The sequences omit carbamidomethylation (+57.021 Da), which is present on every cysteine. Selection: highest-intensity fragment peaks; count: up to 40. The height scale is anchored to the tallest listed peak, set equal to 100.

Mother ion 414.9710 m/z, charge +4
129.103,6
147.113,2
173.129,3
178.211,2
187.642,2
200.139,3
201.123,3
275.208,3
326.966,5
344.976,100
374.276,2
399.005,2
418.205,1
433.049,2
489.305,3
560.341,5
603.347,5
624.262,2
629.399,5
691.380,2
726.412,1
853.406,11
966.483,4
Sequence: TKHELEDLMADVKK
Probability correct: 0.99
Modifications: none | Molecular formula: C71H121N19O24S | Calculated monoisotopic mass: 1655.8553 Da | Precursor mass error: -0.2 ppm | Share of listed intensity explained: 23% | Observed mass: 1655.855 Da
Peak annotations: 853.406 (b7), 129.103 (y1-H2O), 560.341 (y5), 966.483 (b8), 275.208 (y2), 489.305 (y4), 374.276 (y3), 187.642 (y3 2+), 691.380 (y6), 147.113 (y1), 418.205 (b7-H2O 2+)

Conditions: Species listed for the study: Spodoptera frugiperda and Trichoplusia ni. Experimental condition: strain: High Five; material: cells; extract: tryptic peptides, high pH reversed-phase prefractionated; method: MaxQuant Andromeda peak list, HCD FTMS. The proteins were cleaved with trypsin. Where isotope peaks gave a fragment's charge, it was converted to its singly charged m/z.